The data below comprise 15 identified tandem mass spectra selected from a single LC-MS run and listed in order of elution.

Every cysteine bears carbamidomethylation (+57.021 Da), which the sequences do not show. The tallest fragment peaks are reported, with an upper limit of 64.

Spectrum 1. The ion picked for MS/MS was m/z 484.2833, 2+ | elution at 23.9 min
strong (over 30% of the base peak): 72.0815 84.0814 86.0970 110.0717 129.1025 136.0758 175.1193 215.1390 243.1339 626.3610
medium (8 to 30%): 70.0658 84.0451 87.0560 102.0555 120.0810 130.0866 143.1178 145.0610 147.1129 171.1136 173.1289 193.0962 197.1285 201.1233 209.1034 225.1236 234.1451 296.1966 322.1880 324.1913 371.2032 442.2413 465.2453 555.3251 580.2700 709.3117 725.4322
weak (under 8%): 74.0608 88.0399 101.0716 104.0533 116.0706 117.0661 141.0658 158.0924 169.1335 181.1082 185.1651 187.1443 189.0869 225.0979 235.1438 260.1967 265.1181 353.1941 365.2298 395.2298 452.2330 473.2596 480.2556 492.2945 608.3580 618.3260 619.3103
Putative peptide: ELVALAHSK - 99%
Explained peaks: 72.0815 = imm. V, 86.0970 = imm. L/I, 215.1390 = a2, 129.1025 = y1-H2O, 626.3610 = y6, 84.0814 = imm. K-NH3, 243.1339 = b2, 110.0717 = imm. H, 147.1129 = y1, 555.3251 = y5, 324.1913 = b3-H2O, 442.2413 = y4, 725.4322 = y7, 371.2032 = y3, 209.1034 = internal AH, 322.1880 = internal LAH, 234.1451 = y2, 143.1178 = internal VA-CO, 225.1236 = b2-H2O, 102.0555 = a1, 171.1136 = internal VA, 130.0866 = y1-NH3, 84.0451 = imm. E-H2O, 225.0979 = internal HS, 353.1941 = y3-H2O, 181.1082 = internal AH-CO, 395.2298 = b4-H2O, 608.3580 = y6-H2O

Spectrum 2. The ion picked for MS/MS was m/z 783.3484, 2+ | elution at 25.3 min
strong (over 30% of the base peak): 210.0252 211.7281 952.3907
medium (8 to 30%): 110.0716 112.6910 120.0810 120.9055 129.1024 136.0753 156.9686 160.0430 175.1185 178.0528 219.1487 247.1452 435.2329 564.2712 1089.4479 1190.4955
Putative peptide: FVETHSEGDEPYR - 99%
Explained peaks: 952.3907 = y8, 1089.4479 = y9, 219.1487 = a2, 175.1185 = y1, 110.0716 = imm. H, 564.2712 = y4, 435.2329 = y3, 247.1452 = b2, 120.0810 = imm. F, 136.0753 = imm. Y, 1190.4955 = y10

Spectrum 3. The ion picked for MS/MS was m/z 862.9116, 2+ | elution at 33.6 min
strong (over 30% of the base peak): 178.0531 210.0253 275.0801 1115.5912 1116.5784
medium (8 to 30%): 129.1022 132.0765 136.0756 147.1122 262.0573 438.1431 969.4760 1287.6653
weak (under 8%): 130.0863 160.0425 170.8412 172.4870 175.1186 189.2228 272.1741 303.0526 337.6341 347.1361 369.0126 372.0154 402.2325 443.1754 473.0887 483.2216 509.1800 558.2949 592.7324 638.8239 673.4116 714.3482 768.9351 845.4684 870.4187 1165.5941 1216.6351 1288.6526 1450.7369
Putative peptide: NCYATPTEDKADLVK - 90%
Explained peaks: 275.0801 = b2, 1115.5912 = y10, 438.1431 = b3, 136.0756 = imm. Y, 147.1122 = y1, 1287.6653 = y12, 129.1022 = y1-H2O, 1450.7369 = y13, 1216.6351 = y11, 509.1800 = b4, 130.0863 = y1-NH3, 558.2949 = y10^2+, 443.1754 = internal PTED

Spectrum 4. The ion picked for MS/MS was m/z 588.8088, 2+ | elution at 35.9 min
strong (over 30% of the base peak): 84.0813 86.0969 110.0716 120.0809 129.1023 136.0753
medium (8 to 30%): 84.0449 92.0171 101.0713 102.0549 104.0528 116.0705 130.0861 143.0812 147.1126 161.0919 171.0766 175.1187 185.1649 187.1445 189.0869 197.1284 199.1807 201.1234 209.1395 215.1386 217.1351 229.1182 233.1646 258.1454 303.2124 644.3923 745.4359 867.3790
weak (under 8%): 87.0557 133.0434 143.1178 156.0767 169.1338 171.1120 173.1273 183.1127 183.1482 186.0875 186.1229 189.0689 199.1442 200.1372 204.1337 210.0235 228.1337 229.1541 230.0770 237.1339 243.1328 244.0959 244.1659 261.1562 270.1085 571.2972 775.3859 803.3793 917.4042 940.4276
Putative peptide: STDQTAALLEK - 90%
Explained peaks: 86.0969 = imm. L/I, 129.1023 = y1-H2O, 84.0813 = imm. K-NH3, 147.1126 = y1, 130.0861 = y1-NH3, 101.0713 = imm. Q, 84.0449 = imm. E-H2O, 745.4359 = y7, 189.0869 = b2, 161.0919 = a2, 644.3923 = y6, 102.0549 = imm. E, 258.1454 = y2-H2O, 171.0766 = b2-H2O

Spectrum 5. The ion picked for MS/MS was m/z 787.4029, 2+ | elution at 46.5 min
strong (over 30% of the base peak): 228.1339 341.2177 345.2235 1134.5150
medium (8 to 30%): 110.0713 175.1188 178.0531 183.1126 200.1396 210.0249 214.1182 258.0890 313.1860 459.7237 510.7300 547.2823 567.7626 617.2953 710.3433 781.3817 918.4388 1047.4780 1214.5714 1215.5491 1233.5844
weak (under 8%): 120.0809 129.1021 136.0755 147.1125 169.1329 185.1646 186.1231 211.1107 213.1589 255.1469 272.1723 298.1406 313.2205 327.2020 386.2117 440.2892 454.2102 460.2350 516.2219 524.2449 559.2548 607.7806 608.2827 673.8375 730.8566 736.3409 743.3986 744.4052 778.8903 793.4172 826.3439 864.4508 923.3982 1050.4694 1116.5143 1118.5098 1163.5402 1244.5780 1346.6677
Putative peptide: LNIVSEHAYSDGLR - 99%
Explained peaks: 228.1339 = b2, 1134.5150 = y10, 345.2235 = y3, 341.2177 = b3, 918.4388 = y8, 781.3817 = y7, 1233.5844 = y11, 710.3433 = y6, 175.1188 = y1, 617.2953 = y11^2+, 1047.4780 = y9, 459.7237 = y8^2+, 200.1396 = a2, 547.2823 = y5, 110.0713 = imm. H, 567.7626 = y10^2+, 673.8375 = y12^2+, 185.1646 = internal IV-CO, 327.2020 = internal NIV, 1346.6677 = y12, 730.8566 = y13^2+, 1116.5143 = y10-H2O, 136.0755 = imm. Y, 793.4172 = b7, 864.4508 = b8, 440.2892 = b4, 313.2205 = a3, 213.1589 = internal IV, 524.2449 = y9^2+, 778.8903 = p-NH3^2+

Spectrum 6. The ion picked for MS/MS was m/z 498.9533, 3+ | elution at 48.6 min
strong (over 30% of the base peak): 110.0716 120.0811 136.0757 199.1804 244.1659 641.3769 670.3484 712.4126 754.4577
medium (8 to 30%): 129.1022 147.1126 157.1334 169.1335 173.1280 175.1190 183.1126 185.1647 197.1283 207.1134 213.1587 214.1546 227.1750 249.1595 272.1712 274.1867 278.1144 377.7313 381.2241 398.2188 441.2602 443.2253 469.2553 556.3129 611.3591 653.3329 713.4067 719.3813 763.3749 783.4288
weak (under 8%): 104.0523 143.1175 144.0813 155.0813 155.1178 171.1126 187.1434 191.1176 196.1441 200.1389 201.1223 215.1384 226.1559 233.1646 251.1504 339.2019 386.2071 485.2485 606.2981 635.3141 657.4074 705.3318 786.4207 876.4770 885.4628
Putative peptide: KGAEGLNIAFLHPK - 98%
Explained peaks: 120.0811 = b3-H2O^2+, 670.3484 = b7, 712.4126 = y6, 110.0716 = imm. H, 641.3769 = y5, 244.1659 = y2, 129.1022 = y1-H2O, 398.2188 = internal FLH, 556.3129 = b6, 381.2241 = y3, 469.2553 = internal AFLH, 653.3329 = b7-NH3, 147.1126 = y1, 783.4288 = b8, 443.2253 = b5, 191.1176 = y3^2+, 226.1559 = y2-H2O, 386.2071 = b4

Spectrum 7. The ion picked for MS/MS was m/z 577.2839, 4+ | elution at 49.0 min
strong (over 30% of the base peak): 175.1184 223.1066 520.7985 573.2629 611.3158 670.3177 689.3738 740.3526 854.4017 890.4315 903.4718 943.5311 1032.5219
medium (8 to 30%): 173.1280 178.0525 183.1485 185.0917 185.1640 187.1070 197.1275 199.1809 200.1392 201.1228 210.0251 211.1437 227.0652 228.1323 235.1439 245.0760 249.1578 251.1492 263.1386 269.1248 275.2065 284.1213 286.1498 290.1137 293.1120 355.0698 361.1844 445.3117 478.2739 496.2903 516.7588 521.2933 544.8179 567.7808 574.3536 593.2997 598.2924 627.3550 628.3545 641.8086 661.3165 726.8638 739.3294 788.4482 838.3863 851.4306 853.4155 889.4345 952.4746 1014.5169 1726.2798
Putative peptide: ERPIDENLGSYEDVDEAVKK - 99%
Explained peaks: 854.4017 = b7, 611.3158 = b5, 903.4718 = y8, 740.3526 = b6, 670.3177 = y12^2+, 1032.5219 = y9, 689.3738 = y6, 275.2065 = y2, 183.1485 = internal PI-CO, 788.4482 = y7, 593.2997 = b5-H2O, 574.3536 = y5, 293.1120 = internal YE, 228.1323 = internal NL, 211.1437 = internal PI, 200.1392 = internal NL-CO, 641.8086 = y11^2+, 286.1498 = b2, 245.0760 = internal DE, 478.2739 = b4-H2O, 496.2903 = b4, 598.2924 = y10^2+, 1014.5169 = y9-H2O, 269.1248 = b2-NH3, 445.3117 = y4, 661.3165 = y12-H2O^2+, 726.8638 = y13^2+, 516.7588 = y9^2+, 227.0652 = internal DE-H2O

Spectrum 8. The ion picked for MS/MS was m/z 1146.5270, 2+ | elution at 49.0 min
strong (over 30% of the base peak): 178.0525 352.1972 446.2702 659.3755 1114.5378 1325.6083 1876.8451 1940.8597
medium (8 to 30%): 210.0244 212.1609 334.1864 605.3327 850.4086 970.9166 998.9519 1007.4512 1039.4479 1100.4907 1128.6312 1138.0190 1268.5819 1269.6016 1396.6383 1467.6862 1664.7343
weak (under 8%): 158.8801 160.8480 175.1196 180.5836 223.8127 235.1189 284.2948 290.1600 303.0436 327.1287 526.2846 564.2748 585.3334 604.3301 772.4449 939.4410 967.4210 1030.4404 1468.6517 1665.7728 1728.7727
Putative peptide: TLHPDNM(ox)AAGPASYGMTDTLGR - 99%
Explained peaks: 352.1972 = b3, 1876.8451 = y19-CH4SO, 1325.6083 = y13, 1940.8597 = y19, 446.2702 = y4, 1396.6383 = y14, 1268.5819 = y12, 1039.4479 = y20^2+, 1007.4512 = y20-CH4SO^2+, 1467.6862 = y15, 334.1864 = b3-H2O, 1138.0190 = p-NH3^2+, 970.9166 = y19^2+, 850.4086 = y8, 1100.4907 = y10, 1030.4404 = y20-H2O^2+, 564.2748 = b5, 235.1189 = internal HP, 1728.7727 = y17, 967.4210 = b9, 327.1287 = internal PDN, 175.1196 = y1

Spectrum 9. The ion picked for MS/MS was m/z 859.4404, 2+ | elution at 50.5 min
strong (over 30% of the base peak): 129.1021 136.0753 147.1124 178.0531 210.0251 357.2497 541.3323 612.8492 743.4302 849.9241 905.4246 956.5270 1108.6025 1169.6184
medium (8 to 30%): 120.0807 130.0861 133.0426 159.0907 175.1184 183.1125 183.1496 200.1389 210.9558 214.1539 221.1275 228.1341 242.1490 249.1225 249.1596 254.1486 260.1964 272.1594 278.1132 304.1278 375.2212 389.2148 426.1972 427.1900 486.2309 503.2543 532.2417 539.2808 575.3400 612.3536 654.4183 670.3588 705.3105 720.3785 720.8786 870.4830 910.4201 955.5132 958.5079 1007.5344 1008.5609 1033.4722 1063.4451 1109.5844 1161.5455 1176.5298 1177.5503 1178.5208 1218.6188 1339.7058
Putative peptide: IGTYNPNTNPATVDLK - 99%
Explained peaks: 1169.6184 = y11, 743.4302 = y7, 136.0753 = imm. Y, 147.1124 = y1, 129.1021 = y1-H2O, 260.1964 = y2, 272.1594 = b3, 130.0861 = y1-NH3, 958.5079 = y9, 254.1486 = b3-H2O, 375.2212 = y3, 575.3400 = y5, 532.2417 = b5-NH3, 427.1900 = internal NPNT

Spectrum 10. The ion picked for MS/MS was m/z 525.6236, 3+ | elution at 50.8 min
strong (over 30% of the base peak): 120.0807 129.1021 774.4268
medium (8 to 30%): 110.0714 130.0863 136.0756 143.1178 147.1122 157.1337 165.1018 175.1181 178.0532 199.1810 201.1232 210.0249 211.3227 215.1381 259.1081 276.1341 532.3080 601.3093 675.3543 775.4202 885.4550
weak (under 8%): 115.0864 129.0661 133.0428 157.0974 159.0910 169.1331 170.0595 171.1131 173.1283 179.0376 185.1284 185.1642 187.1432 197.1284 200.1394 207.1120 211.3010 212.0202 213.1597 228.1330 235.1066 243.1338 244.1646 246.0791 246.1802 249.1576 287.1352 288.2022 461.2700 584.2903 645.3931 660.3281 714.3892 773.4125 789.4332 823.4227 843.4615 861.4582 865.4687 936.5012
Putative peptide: KALCAGIDTLANTVK - 90%
Explained peaks: 129.1021 = y1-H2O, 532.3080 = y5, 147.1122 = y1, 601.3093 = b6, 130.0863 = y1-NH3, 584.2903 = b6-NH3, 861.4582 = y8, 645.3931 = y6, 714.3892 = b7, 133.0428 = imm. C(cam), 843.4615 = y8-H2O, 200.1394 = b2, 246.1802 = y2, 461.2700 = y4

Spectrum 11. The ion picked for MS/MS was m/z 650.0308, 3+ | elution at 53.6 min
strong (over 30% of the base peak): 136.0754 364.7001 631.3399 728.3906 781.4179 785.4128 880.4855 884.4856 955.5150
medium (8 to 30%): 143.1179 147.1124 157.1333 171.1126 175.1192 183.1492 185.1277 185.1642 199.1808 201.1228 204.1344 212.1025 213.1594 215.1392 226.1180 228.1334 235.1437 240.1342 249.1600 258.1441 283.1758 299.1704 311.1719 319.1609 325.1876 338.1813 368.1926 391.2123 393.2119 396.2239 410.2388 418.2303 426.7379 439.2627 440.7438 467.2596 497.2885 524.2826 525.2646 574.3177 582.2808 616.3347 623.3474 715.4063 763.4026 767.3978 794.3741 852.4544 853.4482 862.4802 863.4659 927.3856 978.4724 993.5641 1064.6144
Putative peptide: EKPQVAQVIAVGPGGVVDGK - 99%
Explained peaks: 785.4128 = y9, 728.3906 = y8, 880.4855 = b8, 364.7001 = y8^2+, 955.5150 = y11, 631.3399 = y7, 781.4179 = b7, 884.4856 = y10, 204.1344 = y2, 862.4802 = b8-H2O, 418.2303 = y4, 185.1642 = internal VI-CO, 525.2646 = internal PGGVVD, 157.1333 = internal IA-CO, 440.7438 = b8^2+, 1064.6144 = b10, 325.1876 = internal PQV, 311.1719 = internal VGPG, 240.1342 = b2-H2O, 147.1124 = y1, 319.1609 = y3, 171.1126 = internal VA, 143.1179 = internal VA-CO, 391.2123 = b7^2+, 574.3177 = y6, 763.4026 = b7-H2O, 226.1180 = internal PQ, 497.2885 = b9^2+, 524.2826 = internal PQVAQ, 623.3474 = internal PQVAQV, 212.1025 = internal GPG, 213.1594 = internal VI, 258.1441 = b2, 410.2388 = internal PGGVV, 993.5641 = b9, 863.4659 = b8-NH3, 185.1277 = internal IA, 393.2119 = y9^2+, 767.3978 = y9-H2O, 228.1334 = internal QV, 396.2239 = internal PQVA, 299.1704 = internal QVA

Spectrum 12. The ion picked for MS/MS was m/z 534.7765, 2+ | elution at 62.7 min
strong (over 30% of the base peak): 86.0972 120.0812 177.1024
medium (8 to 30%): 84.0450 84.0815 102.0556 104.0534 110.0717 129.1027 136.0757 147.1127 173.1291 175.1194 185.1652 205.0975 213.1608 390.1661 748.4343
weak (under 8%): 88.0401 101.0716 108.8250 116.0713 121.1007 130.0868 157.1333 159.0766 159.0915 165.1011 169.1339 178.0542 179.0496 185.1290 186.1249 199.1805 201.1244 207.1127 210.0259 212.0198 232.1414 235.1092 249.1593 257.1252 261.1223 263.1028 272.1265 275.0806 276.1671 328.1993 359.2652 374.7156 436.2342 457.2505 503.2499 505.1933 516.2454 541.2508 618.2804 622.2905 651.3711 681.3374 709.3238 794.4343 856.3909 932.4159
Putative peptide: VLFSADGFGR - 98%
Explained peaks: 86.0972 = imm. L/I, 120.0812 = imm. F, 177.1024 = internal GF-CO, 185.1652 = a2, 175.1194 = y1, 205.0975 = internal GF, 213.1608 = b2, 436.2342 = y4, 856.3909 = y8, 232.1414 = y2, 88.0401 = imm. D, 709.3238 = y7, 622.2905 = y6, 207.1127 = internal FS-CO, 159.0766 = internal SA, 235.1092 = internal FS

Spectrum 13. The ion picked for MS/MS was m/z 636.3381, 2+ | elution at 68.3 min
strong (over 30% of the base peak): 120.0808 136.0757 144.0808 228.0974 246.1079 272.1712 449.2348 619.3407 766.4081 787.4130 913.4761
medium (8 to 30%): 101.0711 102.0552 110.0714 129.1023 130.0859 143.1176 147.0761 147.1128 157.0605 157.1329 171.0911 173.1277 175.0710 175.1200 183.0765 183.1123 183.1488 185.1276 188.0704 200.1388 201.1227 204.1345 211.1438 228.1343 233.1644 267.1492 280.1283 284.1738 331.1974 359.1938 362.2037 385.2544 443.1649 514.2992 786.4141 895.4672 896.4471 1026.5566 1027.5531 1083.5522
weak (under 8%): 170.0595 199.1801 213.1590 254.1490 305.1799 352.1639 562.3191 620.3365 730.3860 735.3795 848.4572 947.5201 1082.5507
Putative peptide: SSAIFFGLSGTGK - 99%
Explained peaks: 228.0974 = b3-H2O, 913.4761 = y9, 766.4081 = y8, 246.1079 = b3, 619.3407 = y7, 120.0808 = imm. F, 449.2348 = y5, 157.0605 = b2-H2O, 129.1023 = y1-H2O, 157.1329 = internal AI-CO, 331.1974 = a4, 362.2037 = y4, 147.1128 = y1, 183.1123 = internal LS-H2O, 359.1938 = b4, 204.1345 = y2, 201.1227 = internal LS, 1027.5531 = y10 isotope, 1026.5566 = y10, 175.0710 = b2, 130.0859 = y1-NH3, 173.1277 = internal LS-CO, 185.1276 = internal AI, 147.0761 = a2, 895.4672 = y9-H2O, 896.4471 = y9-NH3, 562.3191 = y6, 305.1799 = y3, 352.1639 = internal FFG

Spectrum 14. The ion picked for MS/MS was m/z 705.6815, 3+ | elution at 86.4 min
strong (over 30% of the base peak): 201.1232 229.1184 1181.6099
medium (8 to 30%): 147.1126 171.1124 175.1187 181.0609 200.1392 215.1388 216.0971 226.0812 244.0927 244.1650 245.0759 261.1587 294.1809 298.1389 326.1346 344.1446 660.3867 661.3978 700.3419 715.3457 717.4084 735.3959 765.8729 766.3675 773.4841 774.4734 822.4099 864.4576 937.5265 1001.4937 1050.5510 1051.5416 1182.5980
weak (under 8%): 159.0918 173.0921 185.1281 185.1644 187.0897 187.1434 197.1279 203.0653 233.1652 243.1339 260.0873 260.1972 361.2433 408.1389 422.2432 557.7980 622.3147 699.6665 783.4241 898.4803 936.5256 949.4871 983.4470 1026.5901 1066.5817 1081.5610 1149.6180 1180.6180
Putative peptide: QDVELTAEDLHELAEQFK - 99%
Explained peaks: 864.4576 = y7, 147.1126 = y1, 344.1446 = internal DVE, 1001.4937 = y8, 735.3959 = y6, 766.3675 = y13^2+ isotope, 765.8729 = y13^2+, 294.1809 = y2, 226.0812 = b2-H2O, 822.4099 = y14^2+, 244.0927 = b2, 715.3457 = y12^2+, 326.1346 = b3-NH3, 216.0971 = a2, 622.3147 = y5, 557.7980 = y9^2+, 983.4470 = b9-H2O, 422.2432 = y3, 699.6665 = p-H2O^3+

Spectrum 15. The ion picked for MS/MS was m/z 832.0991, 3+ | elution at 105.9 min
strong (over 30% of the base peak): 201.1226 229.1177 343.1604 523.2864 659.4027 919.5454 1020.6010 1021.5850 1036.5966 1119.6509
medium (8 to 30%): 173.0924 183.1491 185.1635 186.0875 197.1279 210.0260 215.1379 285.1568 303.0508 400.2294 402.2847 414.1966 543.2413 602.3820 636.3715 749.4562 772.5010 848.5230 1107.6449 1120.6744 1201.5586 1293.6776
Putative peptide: GVQPICFDNAVWAYTLGTAIAVK - 90%
Explained peaks: 659.4027 = y7, 1036.5966 = y10, 285.1568 = b3, 1201.5586 = b11, 1107.6449 = y11, 602.3820 = y6

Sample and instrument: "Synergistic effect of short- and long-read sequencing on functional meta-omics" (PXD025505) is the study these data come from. The study compares short-read, long-read and hybrid metagenomic assemblies for gene and protein prediction. For one human fecal sample from a healthy volunteer, metatranscriptomic and metaproteomic data were used to check the metagenome-based protein predictions. The single metaproteomic run is searched against the predicted protein databases. Experimental condition: organism: human gut metagenome; material: feces; clinical group: healthy; extract: protein fraction from sequential DNA/RNA/protein extraction, in-gel tryptic digest. The peptides come from proteins digested with trypsin. Recorded on Q Exactive HF.